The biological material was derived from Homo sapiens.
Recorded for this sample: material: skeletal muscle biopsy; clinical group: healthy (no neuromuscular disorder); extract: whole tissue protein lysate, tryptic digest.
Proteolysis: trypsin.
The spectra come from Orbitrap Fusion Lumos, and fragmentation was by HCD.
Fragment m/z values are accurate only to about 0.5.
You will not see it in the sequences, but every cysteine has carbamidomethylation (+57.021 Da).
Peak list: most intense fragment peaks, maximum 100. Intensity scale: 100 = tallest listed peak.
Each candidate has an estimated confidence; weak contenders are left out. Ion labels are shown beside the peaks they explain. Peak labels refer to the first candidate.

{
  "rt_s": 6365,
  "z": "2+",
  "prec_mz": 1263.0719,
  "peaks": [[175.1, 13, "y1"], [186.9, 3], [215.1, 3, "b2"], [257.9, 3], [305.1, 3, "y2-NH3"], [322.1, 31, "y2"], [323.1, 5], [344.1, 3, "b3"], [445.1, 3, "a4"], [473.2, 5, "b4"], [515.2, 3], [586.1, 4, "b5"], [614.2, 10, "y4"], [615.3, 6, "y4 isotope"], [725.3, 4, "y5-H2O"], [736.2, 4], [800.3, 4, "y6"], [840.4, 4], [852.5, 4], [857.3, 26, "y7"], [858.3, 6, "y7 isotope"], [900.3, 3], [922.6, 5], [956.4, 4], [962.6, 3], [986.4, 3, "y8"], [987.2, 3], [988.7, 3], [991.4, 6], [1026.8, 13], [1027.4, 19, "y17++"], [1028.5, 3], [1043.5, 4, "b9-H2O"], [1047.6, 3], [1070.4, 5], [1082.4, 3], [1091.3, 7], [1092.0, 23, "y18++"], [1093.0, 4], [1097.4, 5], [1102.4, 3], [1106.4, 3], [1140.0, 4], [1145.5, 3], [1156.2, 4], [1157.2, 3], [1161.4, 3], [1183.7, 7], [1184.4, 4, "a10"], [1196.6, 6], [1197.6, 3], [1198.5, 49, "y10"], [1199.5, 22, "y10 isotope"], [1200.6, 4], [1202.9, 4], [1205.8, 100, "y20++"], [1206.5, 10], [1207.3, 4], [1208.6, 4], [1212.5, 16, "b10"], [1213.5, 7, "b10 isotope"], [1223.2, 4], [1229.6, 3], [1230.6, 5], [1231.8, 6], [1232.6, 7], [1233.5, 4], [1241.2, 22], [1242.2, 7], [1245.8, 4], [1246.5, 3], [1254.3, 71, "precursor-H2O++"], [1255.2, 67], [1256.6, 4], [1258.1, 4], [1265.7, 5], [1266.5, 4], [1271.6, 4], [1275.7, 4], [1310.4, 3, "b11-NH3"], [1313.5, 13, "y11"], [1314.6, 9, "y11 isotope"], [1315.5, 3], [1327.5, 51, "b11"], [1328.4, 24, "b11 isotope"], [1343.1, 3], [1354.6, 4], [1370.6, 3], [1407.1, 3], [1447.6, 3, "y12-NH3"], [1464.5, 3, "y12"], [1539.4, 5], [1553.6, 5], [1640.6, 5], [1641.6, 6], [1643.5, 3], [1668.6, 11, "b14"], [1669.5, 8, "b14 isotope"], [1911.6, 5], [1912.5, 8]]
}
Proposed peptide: DVEELQFTVEDLVEGGEYEFR, carrying a sodium ion in place of a proton (+21.982 Da) at an undetermined site
Posterior probability: 90%
Organism: Homo sapiens | Precursor neutral mass: 2524.129 Da